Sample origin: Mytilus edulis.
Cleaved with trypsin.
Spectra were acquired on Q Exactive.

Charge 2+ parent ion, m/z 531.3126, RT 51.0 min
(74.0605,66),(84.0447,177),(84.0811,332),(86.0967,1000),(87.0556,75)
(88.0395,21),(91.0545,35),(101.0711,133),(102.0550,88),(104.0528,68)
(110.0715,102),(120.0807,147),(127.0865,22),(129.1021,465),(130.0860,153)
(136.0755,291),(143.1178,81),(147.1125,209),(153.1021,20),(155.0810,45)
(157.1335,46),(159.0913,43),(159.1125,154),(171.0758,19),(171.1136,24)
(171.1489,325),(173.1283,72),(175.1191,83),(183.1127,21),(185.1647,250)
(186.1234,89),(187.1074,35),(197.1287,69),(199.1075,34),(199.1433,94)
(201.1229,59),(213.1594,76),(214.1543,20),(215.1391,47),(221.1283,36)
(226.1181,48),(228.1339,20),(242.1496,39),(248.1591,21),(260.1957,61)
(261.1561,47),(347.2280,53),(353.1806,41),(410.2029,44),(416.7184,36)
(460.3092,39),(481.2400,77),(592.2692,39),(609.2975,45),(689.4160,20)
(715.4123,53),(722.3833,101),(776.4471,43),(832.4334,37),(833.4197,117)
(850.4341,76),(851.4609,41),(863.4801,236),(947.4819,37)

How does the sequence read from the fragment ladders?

Precursor at m/z 531.3126 and 2+, hence neutral mass 1060.611 Da.

Here is the y series, read from the C-terminus and starting from water plus a proton (19.018):
y1 147.1125: +128.0947 = K
y2 260.1957: +113.0832 = L/I
y3 347.2280: +87.0323 = S
y4 460.3092: +113.0812 = L/I
y 689.4160: +229.1068 = possibly Q + T (order not shown)
y 776.4471: +87.0311 = S
y 863.4801: +87.0330 = S
Difference between MH+ and the last y ion: 198.14 = maybe V + V

Putting the steps together: (198.14 Da)SS(229.1068 Da)LSLK. This is not a full sequence. L is written for L/I.

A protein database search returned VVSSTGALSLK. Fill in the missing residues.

198.14: VV, 198.137 by calculation
229.1068: TGA, 229.106 by calculation
Peptide mass: 1060.613 Da (calculated).

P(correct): 0.99
Fragment ions: imm T = 74.06; imm K-NH3 = 84.08; imm L/I = 86.10; y_1-H2O+ = 129.10; y_1-NH3+ = 130.09; y_1+ = 147.11; a_2+ = 171.15; b_2+ = 199.14; int(GAL) = 242.15; y_2+ = 260.20; y_3+ = 347.23; y_4+ = 460.31; y_7+ = 689.42; y_8+ = 776.45; y_9+ = 863.48